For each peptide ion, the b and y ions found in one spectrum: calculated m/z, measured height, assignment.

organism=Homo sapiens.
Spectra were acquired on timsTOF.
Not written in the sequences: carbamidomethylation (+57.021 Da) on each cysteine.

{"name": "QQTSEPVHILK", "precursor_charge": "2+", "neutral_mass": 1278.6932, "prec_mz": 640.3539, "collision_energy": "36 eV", "data": [[260.20,48,"y2"],[373.28,42,"y3"],[445.20,70,"b4"],[510.34,8,"y4"],[609.41,15,"y5"],[671.30,27,"b6"],[706.46,100,"y6"],[835.50,38,"y7"],[907.43,42,"b8"],[922.54,33,"y8"],[1020.51,22,"b9"],[1023.58,61,"y9"],[1151.64,61,"y10"]]}

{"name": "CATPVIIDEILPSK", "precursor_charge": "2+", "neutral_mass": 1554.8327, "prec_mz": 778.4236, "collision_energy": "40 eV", "data": [[333.12,61,"b3"],[430.18,56,"b4"],[444.28,52,"y4"],[801.44,74,"y7"],[1027.60,27,"y9"],[1223.72,35,"y11"],[1324.77,100,"y12"]]}

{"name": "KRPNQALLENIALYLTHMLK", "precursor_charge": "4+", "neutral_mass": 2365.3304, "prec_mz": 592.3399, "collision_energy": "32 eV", "data": [[391.24,28,"y3"],[453.25,50,"y7^2+"],[461.29,78,"b8^2+"],[496.30,60,"b4"],[525.81,75,"b9^2+"],[528.30,69,"y4"],[582.83,100,"b10^2+"],[624.36,82,"b5"],[629.34,43,"y5"],[639.37,31,"b11^2+"],[658.87,35,"y11^2+"],[674.89,82,"b12^2+"],[695.39,37,"b6"],[742.43,52,"y6"],[808.48,76,"b7"],[905.49,90,"y7"],[921.56,56,"b8"],[1089.61,34,"y9"],[1164.65,43,"b10"]]}

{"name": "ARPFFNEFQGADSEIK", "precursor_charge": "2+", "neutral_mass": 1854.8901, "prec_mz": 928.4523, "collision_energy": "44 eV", "data": [[476.27,32,"y4"],[662.34,74,"y6"],[719.36,78,"y7"],[733.38,14,"b6"],[847.42,22,"y8"],[862.42,67,"b7"],[1380.63,100,"b12"]]}

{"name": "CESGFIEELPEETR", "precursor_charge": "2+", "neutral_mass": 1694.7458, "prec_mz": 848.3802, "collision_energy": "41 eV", "data": [[276.17,59,"y2"],[290.08,94,"b2"],[377.11,34,"b3"],[405.21,55,"y3"],[434.13,81,"b4"],[534.25,100,"y4"],[581.20,84,"b5"],[631.30,86,"y5"],[694.29,54,"b6"],[744.39,97,"y6"],[823.33,35,"b7"],[873.43,30,"y7"],[952.37,50,"b8"],[1002.47,89,"y8"],[1065.46,37,"b9"],[1115.56,42,"y9"],[1262.63,73,"y10"],[1319.65,14,"y11"],[1406.68,48,"y12"]]}

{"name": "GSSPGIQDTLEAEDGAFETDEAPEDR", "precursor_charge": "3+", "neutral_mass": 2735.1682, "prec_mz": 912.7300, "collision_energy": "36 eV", "data": [[499.25,90,"b6"],[516.24,70,"y4"],[587.28,87,"y5"],[604.76,58,"y10^2+"],[716.32,10,"y6"],[742.34,29,"b8"],[831.35,93,"y7"],[932.40,10,"y8"],[997.93,71,"y18^2+"],[1055.44,60,"y19^2+"],[1061.44,100,"y9"],[1085.51,44,"b11"],[1156.55,34,"b12"]]}

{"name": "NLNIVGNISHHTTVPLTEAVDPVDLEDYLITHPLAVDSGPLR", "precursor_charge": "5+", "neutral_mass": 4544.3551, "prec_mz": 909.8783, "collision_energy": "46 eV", "data": [[342.18,20,"b3"],[442.28,50,"y4"],[455.26,40,"b4"],[529.31,29,"y5"],[554.33,24,"b5"],[581.32,31,"y11^2+"],[631.85,34,"y12^2+"],[750.90,31,"b14^2+"],[826.46,100,"y15^2+"],[855.97,47,"b16^2+"],[883.98,12,"y16^2+"],[927.53,30,"y9"],[948.50,42,"y17^2+"],[971.01,47,"b18^2+"],[1005.04,38,"y18^2+"],[1024.58,71,"y10"],[1056.07,29,"b20^2+"],[1062.55,32,"y19^2+"],[1112.09,34,"y20^2+"],[1113.58,42,"b21^2+"],[1160.61,32,"y21^2+"],[1161.64,5,"y11"],[1162.11,27,"b22^2+"],[1262.69,26,"y12"],[1375.77,29,"y13"]]}

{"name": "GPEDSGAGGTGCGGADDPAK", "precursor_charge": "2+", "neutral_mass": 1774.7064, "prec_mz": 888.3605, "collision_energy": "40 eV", "data": [[315.20,100,"y3"],[399.15,42,"b4"],[430.23,38,"y4"],[486.18,30,"b5"],[614.24,14,"b7"],[728.28,26,"b9"],[730.34,29,"y8"],[890.37,34,"y9"],[1105.46,32,"y12"],[1162.48,31,"y13"],[1346.49,29,"b16"],[1377.57,16,"y16"]]}

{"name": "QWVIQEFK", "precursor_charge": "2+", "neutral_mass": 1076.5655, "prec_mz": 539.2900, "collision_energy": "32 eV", "data": [[294.18,72,"y2"],[414.21,100,"b3"],[423.22,47,"y3"],[551.28,44,"y4"],[655.36,23,"b5"],[664.37,30,"y5"],[763.43,97,"y6"],[949.51,55,"y7"]]}

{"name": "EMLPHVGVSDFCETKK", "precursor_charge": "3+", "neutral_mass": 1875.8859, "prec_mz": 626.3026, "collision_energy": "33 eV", "data": [[261.09,92,"b2"],[374.17,33,"b3"],[505.30,69,"y4"],[507.73,47,"y8^2+"],[665.33,53,"y5"],[703.84,97,"y12^2+"],[752.37,87,"y13^2+"],[808.91,59,"y14^2+"],[812.40,97,"y6"],[927.42,38,"y7"],[950.48,100,"b9"],[1014.46,54,"y8"],[1170.55,47,"y10"]]}

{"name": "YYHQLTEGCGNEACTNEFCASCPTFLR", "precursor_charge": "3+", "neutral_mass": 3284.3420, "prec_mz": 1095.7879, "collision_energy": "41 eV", "data": [[435.27,67,"y3"],[464.19,59,"b3"],[536.32,75,"y4"],[556.25,50,"y9^2+"],[629.79,50,"y10^2+"],[633.37,100,"y5"],[694.31,63,"y11^2+"],[705.34,86,"b5"],[793.40,72,"y6"],[806.38,50,"b6"],[842.33,53,"b14^2+"],[880.43,24,"y7"],[881.87,74,"y14^2+"],[892.85,63,"b15^2+"],[917.39,58,"y15^2+"],[935.43,21,"b7"],[951.47,24,"y8"],[981.91,46,"y16^2+"],[1014.40,82,"b17^2+"],[1087.93,50,"b18^2+"],[1111.50,16,"y9"],[1175.97,60,"y20^2+"],[1240.49,51,"y21^2+"],[1246.98,48,"b21^2+"],[1258.57,24,"y10"],[1323.54,26,"b11"],[1327.00,64,"b22^2+"],[1387.61,24,"y11"],[1501.66,52,"y12"],[1602.70,21,"y13"]]}

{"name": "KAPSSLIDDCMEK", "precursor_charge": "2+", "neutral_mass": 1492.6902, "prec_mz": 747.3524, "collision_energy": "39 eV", "data": [[384.22,100,"b4"],[407.20,57,"y3"],[567.23,55,"y4"],[682.25,47,"y5"],[697.42,62,"b7"],[797.28,67,"y6"],[812.45,35,"b8"],[910.36,36,"y7"],[927.48,8,"b9"],[1023.45,69,"y8"],[1087.51,24,"b10"],[1110.48,89,"y9"],[1197.51,53,"y10"],[1294.57,98,"y11"],[1347.59,22,"b12"],[1365.60,61,"y12"]]}

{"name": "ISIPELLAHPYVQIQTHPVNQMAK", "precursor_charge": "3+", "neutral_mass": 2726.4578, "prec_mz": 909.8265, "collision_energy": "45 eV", "data": [[349.19,59,"y3"],[462.74,73,"y8^2+"],[591.29,20,"y5"],[731.41,100,"b13^2+"],[787.41,48,"y7"],[877.46,80,"y15^2+"],[974.57,37,"b9"],[1025.52,42,"y9"],[1071.62,20,"b10"],[1094.59,42,"y19^2+"],[1264.18,39,"y22^2+"],[1266.66,24,"y11"]]}

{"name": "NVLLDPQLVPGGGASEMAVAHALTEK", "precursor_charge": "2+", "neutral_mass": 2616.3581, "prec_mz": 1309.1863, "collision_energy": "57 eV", "data": [[327.20,74,"b3"],[440.29,69,"b4"],[555.31,75,"b5"],[769.42,33,"y7"],[780.43,47,"b7"],[868.49,55,"y8"],[893.51,40,"b8"],[939.53,8,"y9"],[992.58,100,"b9"],[1089.63,26,"b10"],[1286.64,36,"y12"],[1625.80,18,"y17"]]}